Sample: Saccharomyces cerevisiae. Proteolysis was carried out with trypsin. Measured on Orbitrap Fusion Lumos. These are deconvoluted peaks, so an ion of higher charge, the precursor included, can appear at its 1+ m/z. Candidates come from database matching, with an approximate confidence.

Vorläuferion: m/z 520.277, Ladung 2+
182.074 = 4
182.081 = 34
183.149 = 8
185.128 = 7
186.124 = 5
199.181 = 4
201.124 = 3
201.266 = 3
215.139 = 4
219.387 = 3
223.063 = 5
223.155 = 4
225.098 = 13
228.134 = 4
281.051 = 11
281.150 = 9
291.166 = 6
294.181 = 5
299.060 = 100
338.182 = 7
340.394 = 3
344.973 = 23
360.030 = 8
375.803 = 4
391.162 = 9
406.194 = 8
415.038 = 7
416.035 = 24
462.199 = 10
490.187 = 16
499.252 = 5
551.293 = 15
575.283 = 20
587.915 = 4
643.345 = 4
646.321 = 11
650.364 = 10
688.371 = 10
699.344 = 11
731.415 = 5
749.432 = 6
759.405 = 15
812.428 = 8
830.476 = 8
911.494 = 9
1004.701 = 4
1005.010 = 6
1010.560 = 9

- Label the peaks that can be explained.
  182.081: y1 | 281.150: y2 | 391.162: b4 | 462.199: b5 | 575.283: b6 | 688.371: b7 | 759.405: b8

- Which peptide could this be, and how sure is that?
    FGADAIIAVY, probability 0.99

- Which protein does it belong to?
  Transcription elongation factor SPT6 (SPT6, P23615), residues 760 to 769.

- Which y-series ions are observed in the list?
  y1 and y2.

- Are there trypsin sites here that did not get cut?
  None were missed.